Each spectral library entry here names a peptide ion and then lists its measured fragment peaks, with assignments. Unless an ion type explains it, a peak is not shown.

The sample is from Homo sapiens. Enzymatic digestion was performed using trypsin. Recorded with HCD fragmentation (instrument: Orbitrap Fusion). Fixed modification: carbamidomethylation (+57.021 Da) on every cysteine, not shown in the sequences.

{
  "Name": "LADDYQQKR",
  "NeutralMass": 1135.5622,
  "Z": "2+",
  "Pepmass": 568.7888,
  "Mz": [136.075,157.133,175.119,185.128,419.214,431.274,476.728,512.248,559.326,722.390,837.421,952.446,1023.469],
  "abundance": [144,480,199,311,236,162,225,631,255,504,263,1000,375],
  "label": ["imm(Y)","a2","y1","b2","y6^2","y3","y7^2","y8^2","y4","y5","y6","y7","y8"]
}
ID confidence: 0.99